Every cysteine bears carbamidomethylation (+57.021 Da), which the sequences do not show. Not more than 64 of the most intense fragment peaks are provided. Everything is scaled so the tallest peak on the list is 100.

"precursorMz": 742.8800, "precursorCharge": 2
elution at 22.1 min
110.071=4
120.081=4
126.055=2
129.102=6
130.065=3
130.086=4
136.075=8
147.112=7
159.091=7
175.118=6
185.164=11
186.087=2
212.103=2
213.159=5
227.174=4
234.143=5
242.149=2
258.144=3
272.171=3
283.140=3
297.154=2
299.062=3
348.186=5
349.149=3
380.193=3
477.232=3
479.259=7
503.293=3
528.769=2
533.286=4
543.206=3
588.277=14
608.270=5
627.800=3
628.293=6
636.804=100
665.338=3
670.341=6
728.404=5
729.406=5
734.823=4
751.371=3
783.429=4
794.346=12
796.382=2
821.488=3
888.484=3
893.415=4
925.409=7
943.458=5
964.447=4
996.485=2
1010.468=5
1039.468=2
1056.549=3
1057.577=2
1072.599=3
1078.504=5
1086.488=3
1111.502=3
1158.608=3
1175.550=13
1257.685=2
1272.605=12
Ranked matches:
1. VLPPNAVWMENSK: 0.99
Modified residues: none; Monoisotopic mass: 1483.7493 Da; Intensity explained: 66%; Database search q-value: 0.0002; Measured neutral mass: 1483.745 Da; Residues whose order the peaks leave open: V1-L2
Interpreted peaks: y11^2 636.804, y10^2 588.277, y10 1175.550, y6 794.346, y11 1272.605, a2 185.164, W immonium 159.091, internal PPNAV 479.259, y1 147.112, y1-H2O 129.102, y11-NH3^2 628.293, y9 1078.504, y3 348.186, b2 213.159, y5 608.270, y2 234.143, y7 893.415, y8 964.447, y1-NH3 130.086, internal PPNAVW 665.338, y11-H2O^2 627.800, internal PPNA 380.193, internal PNA 283.140, b5-H2O 503.293, y4 477.232, internal NA 186.087, internal PN 212.103

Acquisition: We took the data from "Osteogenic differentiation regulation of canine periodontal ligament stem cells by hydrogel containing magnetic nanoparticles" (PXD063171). Source species: Canis lupus lupus. Conditions of this sample: material: periodontal ligament stem cells. enzyme=trypsin. Mass spectrometer used: Q Exactive.